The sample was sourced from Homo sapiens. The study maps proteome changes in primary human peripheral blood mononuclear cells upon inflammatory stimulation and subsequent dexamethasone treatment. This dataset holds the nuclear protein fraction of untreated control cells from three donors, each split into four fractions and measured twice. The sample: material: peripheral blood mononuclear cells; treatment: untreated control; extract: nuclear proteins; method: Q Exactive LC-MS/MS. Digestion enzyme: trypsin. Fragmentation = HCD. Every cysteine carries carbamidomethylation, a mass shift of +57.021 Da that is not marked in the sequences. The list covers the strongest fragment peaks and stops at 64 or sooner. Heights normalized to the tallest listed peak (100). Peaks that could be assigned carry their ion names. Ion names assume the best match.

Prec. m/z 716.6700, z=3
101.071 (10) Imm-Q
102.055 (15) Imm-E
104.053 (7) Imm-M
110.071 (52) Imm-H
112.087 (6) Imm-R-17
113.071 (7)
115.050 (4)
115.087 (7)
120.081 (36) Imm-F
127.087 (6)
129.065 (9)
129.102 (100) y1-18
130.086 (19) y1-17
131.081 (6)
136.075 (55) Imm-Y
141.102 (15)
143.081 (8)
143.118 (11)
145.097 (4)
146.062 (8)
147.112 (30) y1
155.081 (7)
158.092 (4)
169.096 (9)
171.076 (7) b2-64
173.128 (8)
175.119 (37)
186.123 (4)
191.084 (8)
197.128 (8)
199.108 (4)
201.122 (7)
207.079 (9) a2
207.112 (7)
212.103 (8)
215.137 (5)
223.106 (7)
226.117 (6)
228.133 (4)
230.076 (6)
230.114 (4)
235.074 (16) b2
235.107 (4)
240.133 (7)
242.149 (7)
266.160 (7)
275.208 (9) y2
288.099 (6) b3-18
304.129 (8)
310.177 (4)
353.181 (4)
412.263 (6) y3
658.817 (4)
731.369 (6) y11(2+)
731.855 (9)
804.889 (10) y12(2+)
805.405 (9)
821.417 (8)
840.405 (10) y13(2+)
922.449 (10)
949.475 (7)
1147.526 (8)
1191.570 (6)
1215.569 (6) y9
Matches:
* M[+15.9949]SAYAFFVQTCREEHKK (0.90)
* MSSYAFFVQTCREEHKK (0.10)
The fragments do not clearly separate these candidates.
Modifications: oxidation on M1
Molecular formula: C94H142N26O28S2
Calculated mass: 2146.9928 Da
Precursor error: -2.2 ppm
Explained intensity: 56%
Bonds covered: 8 of 16
Organism: Homo sapiens
Precursor neutral mass: 2146.988 Da
Residues whose order the peaks leave open: M1-S2, A3-Y4, F7-V8, Q9-E14